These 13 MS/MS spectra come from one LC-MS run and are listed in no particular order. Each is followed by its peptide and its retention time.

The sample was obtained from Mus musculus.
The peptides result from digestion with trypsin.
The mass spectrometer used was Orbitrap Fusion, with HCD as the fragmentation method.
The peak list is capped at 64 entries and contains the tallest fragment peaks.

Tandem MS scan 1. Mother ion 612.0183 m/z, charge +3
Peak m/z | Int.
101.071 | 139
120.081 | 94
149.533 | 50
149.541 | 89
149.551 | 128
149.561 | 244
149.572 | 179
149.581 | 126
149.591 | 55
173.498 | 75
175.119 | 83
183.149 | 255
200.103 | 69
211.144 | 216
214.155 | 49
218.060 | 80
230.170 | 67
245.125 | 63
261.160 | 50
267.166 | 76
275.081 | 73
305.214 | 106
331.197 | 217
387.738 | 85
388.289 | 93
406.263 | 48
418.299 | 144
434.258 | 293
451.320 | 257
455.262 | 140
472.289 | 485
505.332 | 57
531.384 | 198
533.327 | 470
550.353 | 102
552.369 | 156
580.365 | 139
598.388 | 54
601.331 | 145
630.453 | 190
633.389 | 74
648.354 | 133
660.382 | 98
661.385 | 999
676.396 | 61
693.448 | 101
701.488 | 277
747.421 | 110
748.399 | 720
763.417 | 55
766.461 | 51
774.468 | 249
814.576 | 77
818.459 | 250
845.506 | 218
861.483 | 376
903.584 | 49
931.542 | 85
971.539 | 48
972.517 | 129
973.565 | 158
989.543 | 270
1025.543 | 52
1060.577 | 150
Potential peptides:
#1 (+304.21)-EVQLAQIFEPLSR (very high, 99%)
Fragment annotation:
175.119,y1 +R
472.289,y4 +PLS
601.331,y5 +E
748.399,y6 +F
861.483,y7 +I
989.543,y8 +Q
1060.577,y9 +A
434.258,b1 +(+304.21)-E
533.327,b2 +V
661.385,b3 +Q
774.468,b4 +L
845.506,b5 +A
973.565,b6 +Q
245.125,y2-NH3
455.262,y4-NH3
971.539,y8-H2O
972.517,y8-NH3
406.263,a1
505.332,a2
633.389,a3
183.149,internal-PL-CO
200.103,internal-AQ
211.144,internal-PL
261.160,internal-IF
101.071,imm(Q)
120.081,imm(F)
305.214,tag ion
Probable co-eluting peptide: (+304.21)-DLDVALPIIEK(+304.21), charge 3, m/z 612.04; its peaks: y1 451.320, y2 580.365, b3 648.354, y3 693.448, b4 747.421, b5 818.459, y5 903.584, b6 931.542
RT: 268.4 min

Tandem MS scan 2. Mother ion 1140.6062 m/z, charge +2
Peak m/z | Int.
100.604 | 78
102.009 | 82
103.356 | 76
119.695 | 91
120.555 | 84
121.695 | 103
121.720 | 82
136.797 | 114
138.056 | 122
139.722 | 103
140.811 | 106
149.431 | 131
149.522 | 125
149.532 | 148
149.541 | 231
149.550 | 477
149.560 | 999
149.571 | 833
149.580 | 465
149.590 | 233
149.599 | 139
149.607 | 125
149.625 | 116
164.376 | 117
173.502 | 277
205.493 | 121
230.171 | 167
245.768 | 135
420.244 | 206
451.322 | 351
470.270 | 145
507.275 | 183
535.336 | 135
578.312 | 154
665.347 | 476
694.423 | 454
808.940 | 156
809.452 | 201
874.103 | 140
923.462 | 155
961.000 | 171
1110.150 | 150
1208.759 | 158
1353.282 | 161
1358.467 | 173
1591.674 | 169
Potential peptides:
#1 (+304.21)-DSASPPEQLELDGWK(+304.21) (very high, 99%)
Fragment annotation:
451.322,y1 +K(+304.21)
694.423,y3 +GW
809.452,y4 +D
420.244,b1 +(+304.21)-D
507.275,b2 +S
578.312,b3 +A
665.347,b4 +S
RT: 193.0 min

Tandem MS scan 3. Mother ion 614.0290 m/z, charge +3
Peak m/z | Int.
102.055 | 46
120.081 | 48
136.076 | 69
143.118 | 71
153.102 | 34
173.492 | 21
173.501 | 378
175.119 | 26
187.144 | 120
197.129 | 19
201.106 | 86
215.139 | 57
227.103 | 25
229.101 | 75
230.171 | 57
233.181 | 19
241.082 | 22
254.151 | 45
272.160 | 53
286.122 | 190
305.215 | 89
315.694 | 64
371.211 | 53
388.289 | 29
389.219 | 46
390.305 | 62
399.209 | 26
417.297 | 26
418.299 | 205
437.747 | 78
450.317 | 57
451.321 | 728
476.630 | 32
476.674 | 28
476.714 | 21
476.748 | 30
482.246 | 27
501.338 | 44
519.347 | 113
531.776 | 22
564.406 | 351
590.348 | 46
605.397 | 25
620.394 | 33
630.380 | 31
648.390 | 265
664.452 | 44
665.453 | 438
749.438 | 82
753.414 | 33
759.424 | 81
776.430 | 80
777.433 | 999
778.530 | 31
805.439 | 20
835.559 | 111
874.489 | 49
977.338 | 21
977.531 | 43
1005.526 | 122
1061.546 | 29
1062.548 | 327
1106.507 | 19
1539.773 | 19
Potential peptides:
#1 (+304.21)-ITEEPMGITLK(+304.21) (very high, 99%)
Fragment annotation:
451.321,y1 +K(+304.21)
564.406,y2 +L
665.453,y3 +T
778.530,y4 +I
835.559,y5 +G
418.299,b1 +(+304.21)-I
519.347,b2 +T
648.390,b3 +E
777.433,b4 +E
874.489,b5 +P
1005.526,b6 +M
1062.548,b7 +G
501.338,b2-H2O
630.380,b3-H2O
759.424,b4-H2O
390.305,a1
620.394,a3
749.438,a4
977.531,a6
187.144,internal-IT-CO
197.129,internal-IT-H2O
201.106,internal-PM-CO
215.139,internal-IT
227.103,internal-EP
229.101,internal-PM
254.151,internal-GIT-H2O
272.160,internal-GIT
286.122,internal-PMG
399.209,internal-PMGI
102.055,imm(E)
305.215,tag ion
RT: 193.1 min

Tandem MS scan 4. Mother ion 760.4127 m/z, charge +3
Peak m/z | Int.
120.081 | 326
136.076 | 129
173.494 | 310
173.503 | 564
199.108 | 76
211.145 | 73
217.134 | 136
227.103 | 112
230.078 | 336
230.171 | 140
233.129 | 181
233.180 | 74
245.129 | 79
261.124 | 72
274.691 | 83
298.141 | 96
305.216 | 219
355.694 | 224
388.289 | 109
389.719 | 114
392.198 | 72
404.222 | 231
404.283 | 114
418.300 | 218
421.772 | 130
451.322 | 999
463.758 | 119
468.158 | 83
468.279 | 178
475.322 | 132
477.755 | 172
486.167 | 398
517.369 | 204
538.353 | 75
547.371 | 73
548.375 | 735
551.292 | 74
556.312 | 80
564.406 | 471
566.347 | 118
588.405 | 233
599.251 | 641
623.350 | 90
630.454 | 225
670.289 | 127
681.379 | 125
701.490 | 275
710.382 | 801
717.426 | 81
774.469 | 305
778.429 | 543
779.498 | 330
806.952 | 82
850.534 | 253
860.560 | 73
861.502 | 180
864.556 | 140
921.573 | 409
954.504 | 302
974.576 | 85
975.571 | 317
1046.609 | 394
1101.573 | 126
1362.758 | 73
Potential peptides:
#1 (+304.21)-YNQPFFVTSLPDDK(+304.21) (very high, 99%)
Fragment annotation:
451.322,y1 +K(+304.21)
566.347,y2 +D
681.379,y3 +D
778.429,y4 +P
389.719,y4 2+
468.279,b1 +(+304.21)-Y
710.382,b3 +NQ
954.504,b5 +PF
1101.573,b6 +F
392.198,internal-PFF
120.081,imm(F)
136.076,imm(Y)
305.216,tag ion
RT: 232.4 min

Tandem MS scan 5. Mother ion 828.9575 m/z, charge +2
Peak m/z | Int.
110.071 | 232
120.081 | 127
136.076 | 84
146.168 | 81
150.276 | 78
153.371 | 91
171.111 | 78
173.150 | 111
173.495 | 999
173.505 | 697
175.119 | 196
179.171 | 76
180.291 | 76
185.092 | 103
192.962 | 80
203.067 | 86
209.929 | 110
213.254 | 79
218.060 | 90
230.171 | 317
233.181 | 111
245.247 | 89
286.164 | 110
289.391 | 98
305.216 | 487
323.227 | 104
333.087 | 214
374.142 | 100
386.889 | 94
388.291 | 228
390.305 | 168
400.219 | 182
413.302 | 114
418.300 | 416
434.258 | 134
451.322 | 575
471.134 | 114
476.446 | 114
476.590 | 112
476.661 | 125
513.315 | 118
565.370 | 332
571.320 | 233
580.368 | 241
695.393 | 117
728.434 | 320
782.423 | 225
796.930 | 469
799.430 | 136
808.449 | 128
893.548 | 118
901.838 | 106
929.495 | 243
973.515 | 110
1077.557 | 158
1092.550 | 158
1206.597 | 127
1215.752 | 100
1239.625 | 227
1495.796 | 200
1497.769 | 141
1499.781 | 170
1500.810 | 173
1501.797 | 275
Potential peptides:
#1 (+304.21)-LFYFSDEK(+304.21) (very high, 99%)
Fragment annotation:
451.322,y1 +K(+304.21)
580.368,y2 +E
695.393,y3 +D
782.423,y4 +S
929.495,y5 +F
1092.550,y6 +Y
1239.625,y7 +F
418.300,b1 +(+304.21)-L
565.370,b2 +F
728.434,b3 +Y
1077.557,b6 +FSD
1206.597,b7 +E
390.305,a1
120.081,imm(F)
136.076,imm(Y)
305.216,tag ion
RT: 205.9 min

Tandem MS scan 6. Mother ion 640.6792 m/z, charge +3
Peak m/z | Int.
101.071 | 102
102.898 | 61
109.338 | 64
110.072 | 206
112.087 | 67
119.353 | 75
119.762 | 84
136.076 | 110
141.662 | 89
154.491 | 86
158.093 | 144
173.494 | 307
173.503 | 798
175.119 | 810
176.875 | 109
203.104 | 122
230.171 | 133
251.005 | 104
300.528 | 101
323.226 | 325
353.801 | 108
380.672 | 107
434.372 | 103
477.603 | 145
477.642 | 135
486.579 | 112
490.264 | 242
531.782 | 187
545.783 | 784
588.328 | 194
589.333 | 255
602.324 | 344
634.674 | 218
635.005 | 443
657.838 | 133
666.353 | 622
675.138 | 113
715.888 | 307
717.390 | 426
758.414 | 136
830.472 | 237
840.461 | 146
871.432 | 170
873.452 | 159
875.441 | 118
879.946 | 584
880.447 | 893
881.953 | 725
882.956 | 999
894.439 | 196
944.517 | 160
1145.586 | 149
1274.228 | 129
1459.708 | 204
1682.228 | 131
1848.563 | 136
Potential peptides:
#1 (+304.21)-RANENSNIQVLSDR (very high, 99%)
Fragment annotation:
175.119,y1 +R
490.264,y4 +LSD
589.333,y5 +V
717.390,y6 +Q
830.472,y7 +I
944.517,y8 +N
1145.586,y10 +NS
1459.708,y13 +ANE
545.783,b7 2+
602.324,b8 2+ +I
666.353,b9 2+ +Q
715.888,b10 2+ +V
873.452,b13 2+ +LSD
158.093,y1-NH3
758.414,b4-NH3
657.838,b9-NH3 2+
634.674,p-H2O 3+
635.005,p-NH3 3+
101.071,imm(Q)
112.087,imm(R-NH3)
RT: 35.1 min

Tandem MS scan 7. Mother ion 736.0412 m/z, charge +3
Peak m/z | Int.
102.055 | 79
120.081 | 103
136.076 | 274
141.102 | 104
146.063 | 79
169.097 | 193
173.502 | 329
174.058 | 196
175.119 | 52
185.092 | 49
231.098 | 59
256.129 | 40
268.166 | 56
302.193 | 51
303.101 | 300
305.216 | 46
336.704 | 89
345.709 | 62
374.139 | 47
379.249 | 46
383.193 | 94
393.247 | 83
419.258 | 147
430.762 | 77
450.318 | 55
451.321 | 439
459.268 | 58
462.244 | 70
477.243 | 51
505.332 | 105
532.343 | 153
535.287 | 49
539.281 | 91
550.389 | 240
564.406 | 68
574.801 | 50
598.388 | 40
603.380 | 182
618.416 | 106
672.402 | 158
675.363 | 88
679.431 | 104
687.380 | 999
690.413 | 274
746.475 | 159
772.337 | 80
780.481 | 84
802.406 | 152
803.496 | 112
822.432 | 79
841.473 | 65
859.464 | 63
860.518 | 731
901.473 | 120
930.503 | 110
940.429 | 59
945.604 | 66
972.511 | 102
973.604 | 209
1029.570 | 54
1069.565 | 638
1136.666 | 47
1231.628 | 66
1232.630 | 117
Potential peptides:
#1 (+42.01)-MEAPAPSLTEEDLTEVK(+304.21) (very high, 99%)
Fragment annotation:
451.321,y1 +K(+304.21)
550.389,y2 +V
679.431,y3 +E
780.481,y4 +T
174.058,b1 +(+42.01)-M
303.101,b2 +E
374.139,b3 +A
675.363,y9-H2O 2+
859.464,y13-H2O 2+
146.063,a1
102.055,imm(E)
305.216,tag ion
RT: 262.9 min

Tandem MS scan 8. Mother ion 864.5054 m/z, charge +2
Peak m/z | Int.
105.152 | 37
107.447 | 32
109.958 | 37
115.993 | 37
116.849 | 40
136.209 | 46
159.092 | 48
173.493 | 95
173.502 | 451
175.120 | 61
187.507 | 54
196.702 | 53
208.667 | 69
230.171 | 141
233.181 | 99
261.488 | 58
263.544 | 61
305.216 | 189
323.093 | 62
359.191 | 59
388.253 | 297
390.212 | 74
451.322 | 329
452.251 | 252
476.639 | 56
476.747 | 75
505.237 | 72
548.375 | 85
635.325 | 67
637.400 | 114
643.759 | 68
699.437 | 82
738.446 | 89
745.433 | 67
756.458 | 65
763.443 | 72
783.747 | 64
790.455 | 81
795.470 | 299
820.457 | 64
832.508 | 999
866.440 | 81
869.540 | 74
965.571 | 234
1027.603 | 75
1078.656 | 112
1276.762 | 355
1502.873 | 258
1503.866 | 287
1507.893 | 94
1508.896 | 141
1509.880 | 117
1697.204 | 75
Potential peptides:
#1 (+304.21)-M(+15.99)PTLGLGTWK(+304.21) (very high, 99%)
Fragment annotation:
451.322,y1 +K(+304.21)
637.400,y2 +W
738.446,y3 +T
795.470,y4 +G
965.571,y6 +GL
1078.656,y7 +L
1276.762,y9 +PT
452.251,b1 +(+304.21)-M(+15.99)
763.443,b4 +PTL
820.457,b5 +G
699.437,b4-CH4SO
745.433,b4-H2O
756.458,b5-CH4SO
869.540,b6-CH4SO
832.508,p-CH4SO 2+
159.092,imm(W)
305.216,tag ion
RT: 176.7 min

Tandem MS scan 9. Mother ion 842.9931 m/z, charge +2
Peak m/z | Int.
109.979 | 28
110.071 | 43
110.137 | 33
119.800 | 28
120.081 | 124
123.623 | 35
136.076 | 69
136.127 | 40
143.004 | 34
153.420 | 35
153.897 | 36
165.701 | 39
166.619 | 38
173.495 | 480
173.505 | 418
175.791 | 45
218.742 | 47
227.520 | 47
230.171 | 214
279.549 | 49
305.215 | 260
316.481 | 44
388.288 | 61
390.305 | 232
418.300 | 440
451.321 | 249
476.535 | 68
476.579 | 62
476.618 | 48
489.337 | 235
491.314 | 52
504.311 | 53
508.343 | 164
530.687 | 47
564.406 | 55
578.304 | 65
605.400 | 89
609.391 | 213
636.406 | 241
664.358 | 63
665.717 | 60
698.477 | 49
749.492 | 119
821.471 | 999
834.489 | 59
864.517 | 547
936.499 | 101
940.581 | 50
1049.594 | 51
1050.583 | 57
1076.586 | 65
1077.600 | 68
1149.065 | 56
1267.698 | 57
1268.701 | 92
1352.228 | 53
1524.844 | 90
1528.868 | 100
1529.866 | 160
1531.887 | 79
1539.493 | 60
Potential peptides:
#1 (+304.21)-LAFLDPDTGK(+304.21) (very high, 99%)
Fragment annotation:
451.321,y1 +K(+304.21)
508.343,y2 +G
609.391,y3 +T
821.471,y5 +PD
936.499,y6 +D
1267.698,y9 +AFL
418.300,b1 +(+304.21)-L
489.337,b2 +A
636.406,b3 +F
749.492,b4 +L
864.517,b5 +D
491.314,y2-NH3
390.305,a1
834.489,p-NH3 2+
120.081,imm(F)
305.215,tag ion
RT: 208.6 min

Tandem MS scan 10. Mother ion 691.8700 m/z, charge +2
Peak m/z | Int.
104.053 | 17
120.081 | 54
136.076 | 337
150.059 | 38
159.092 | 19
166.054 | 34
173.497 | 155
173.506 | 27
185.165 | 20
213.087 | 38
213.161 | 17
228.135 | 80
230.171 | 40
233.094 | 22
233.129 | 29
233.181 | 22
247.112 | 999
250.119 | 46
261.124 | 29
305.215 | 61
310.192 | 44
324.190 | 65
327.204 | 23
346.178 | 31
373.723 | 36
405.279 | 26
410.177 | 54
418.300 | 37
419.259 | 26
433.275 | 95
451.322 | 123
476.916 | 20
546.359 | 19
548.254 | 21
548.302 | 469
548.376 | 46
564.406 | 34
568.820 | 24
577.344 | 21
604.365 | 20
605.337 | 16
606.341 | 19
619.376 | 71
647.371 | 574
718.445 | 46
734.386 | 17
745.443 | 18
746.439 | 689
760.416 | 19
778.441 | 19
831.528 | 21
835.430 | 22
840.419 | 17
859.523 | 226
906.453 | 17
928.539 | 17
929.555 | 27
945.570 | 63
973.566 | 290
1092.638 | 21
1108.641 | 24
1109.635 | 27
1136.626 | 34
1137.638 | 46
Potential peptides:
#1 (+304.21)-QDVVLNYPM (very high, 99%)
Fragment annotation:
150.059,y1 +M
247.112,y2 +P
410.177,y3 +Y
433.275,b1 +(+304.21)-Q
548.302,b2 +D
647.371,b3 +V
746.439,b4 +V
859.523,b5 +L
973.566,b6 +N
1136.626,b7 +Y
405.279,a1
619.376,a3
718.445,a4
831.528,a5
945.570,a6
1108.641,a7
185.165,internal-VL-CO
213.161,internal-VL
228.135,internal-LN
233.129,internal-YP-CO
261.124,internal-YP
327.204,internal-VLN
104.053,imm(M)
136.076,imm(Y)
305.215,tag ion
1109.635,a7 isotope
1137.638,b7 isotope
RT: 207.5 min

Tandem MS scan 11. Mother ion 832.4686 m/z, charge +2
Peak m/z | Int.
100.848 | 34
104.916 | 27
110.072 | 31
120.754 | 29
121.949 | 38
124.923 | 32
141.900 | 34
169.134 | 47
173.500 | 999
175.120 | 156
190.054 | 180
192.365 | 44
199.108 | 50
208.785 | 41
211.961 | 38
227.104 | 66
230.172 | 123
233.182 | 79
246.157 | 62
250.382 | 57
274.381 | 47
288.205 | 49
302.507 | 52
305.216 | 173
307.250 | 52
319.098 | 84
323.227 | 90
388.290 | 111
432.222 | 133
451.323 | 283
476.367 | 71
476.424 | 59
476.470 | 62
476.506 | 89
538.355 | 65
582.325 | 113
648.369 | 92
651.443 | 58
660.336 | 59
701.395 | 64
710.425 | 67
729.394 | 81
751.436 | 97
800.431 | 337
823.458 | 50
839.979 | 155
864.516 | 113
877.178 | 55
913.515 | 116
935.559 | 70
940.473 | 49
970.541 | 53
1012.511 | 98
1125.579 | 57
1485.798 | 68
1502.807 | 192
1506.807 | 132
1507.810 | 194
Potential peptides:
#1 (+304.21)-GGYFALGNEK(+304.21) (very high, 99%)
Fragment annotation:
451.323,y1 +K(+304.21)
751.436,y4 +GNE
864.516,y5 +L
935.559,y6 +A
582.325,b3 +(+304.21)-GGY
729.394,b4 +F
800.431,b5 +A
913.515,b6 +L
970.541,b7 +G
701.395,a4
305.216,tag ion
RT: 126.8 min

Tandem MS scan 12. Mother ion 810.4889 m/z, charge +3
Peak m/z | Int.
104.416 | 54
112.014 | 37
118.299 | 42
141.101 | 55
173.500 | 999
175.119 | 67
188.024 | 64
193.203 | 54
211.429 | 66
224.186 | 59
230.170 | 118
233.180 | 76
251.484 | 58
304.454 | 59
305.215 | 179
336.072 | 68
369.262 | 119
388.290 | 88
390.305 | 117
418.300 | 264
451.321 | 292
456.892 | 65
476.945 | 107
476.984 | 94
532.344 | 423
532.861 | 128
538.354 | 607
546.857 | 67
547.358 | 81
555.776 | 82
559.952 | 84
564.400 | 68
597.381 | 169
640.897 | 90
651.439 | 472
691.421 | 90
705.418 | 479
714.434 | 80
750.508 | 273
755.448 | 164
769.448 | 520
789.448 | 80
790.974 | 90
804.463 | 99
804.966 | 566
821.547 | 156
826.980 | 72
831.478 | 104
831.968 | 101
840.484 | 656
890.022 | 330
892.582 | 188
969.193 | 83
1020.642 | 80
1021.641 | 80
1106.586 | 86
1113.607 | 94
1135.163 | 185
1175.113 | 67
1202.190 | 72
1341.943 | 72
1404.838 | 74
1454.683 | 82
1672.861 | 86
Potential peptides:
#1 (+304.21)-K(+304.21)QGGITSEQAAVISK(+304.21) (very high, 99%)
Fragment annotation:
451.321,y1 +K(+304.21)
538.354,y2 +S
651.439,y3 +I
750.508,y4 +V
821.547,y5 +A
892.582,y6 +A
1020.642,y7 +Q
369.262,b1 2+ +(+304.21)-K(+304.21)
546.857,b5 2+
597.381,b6 2+ +T
640.897,b7 2+ +S
705.418,b8 2+ +E
769.448,b9 2+ +Q
804.966,b10 2+ +A
840.484,b11 2+ +A
890.022,b12 2+ +V
831.478,b11-H2O 2+
831.968,b11-NH3 2+
305.215,tag ion
547.358,b5 2+ isotope
1021.641,y7 isotope
RT: 87.7 min

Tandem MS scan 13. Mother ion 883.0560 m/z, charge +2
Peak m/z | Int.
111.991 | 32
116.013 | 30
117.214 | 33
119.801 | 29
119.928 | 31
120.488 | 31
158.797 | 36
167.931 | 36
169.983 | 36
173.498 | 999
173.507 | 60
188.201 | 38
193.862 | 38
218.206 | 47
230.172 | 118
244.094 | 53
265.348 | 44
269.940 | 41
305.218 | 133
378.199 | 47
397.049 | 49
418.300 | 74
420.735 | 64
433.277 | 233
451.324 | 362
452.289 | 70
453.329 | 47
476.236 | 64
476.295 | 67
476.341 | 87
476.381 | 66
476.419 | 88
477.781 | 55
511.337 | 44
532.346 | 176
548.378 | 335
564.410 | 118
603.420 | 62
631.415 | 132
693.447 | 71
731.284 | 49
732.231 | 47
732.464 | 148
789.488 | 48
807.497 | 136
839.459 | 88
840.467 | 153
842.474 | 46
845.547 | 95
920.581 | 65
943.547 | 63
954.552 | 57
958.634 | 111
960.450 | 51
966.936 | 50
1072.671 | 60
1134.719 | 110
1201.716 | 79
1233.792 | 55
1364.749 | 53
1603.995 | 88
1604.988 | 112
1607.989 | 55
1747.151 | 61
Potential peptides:
#1 (+304.21)-QVVTLLNELK(+304.21) (very high, 99%)
Fragment annotation:
451.324,y1 +K(+304.21)
564.410,y2 +L
693.447,y3 +E
807.497,y4 +N
920.581,y5 +L
1134.719,y7 +TL
1233.792,y8 +V
433.277,b1 +(+304.21)-Q
532.346,b2 +V
631.415,b3 +V
732.464,b4 +T
845.547,b5 +L
958.634,b6 +L
1072.671,b7 +N
1201.716,b8 +E
789.488,y4-H2O
603.420,a3
305.218,tag ion
RT: 254.9 min